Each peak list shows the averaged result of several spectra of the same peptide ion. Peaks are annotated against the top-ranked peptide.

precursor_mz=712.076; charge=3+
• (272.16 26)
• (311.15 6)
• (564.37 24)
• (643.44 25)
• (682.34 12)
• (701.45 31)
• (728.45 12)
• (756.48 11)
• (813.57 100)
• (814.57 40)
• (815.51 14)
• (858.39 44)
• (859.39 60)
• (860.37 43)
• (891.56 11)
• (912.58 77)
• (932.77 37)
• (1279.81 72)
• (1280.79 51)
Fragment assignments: b6 (564.37); y6-H2O (682.34); y7 (813.57); y7 13C (814.57); y8 (912.58); y17^2+ (932.77); y12 (1279.81); y12 13C (1280.79)
Sequence: GNVHGVYKPGNVVLTPTILR - 90%
Modified residues: none
Chemical formula: C97H160N28O26
Bonds covered: 5 of 19
Protein match: Fructose-bisphosphate aldolase class 2 (fbaA, P0AB71)
Position in protein: 224-243
Species: Escherichia coli
Order not shown by the fragments: G1-V3, H4-V6, Y7-K8, P9-V12, L14-R20

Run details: The sample under study is from Escherichia coli. The method of fragmentation was HCD. Fragment masses are of low resolution, good to about 0.5 m/z.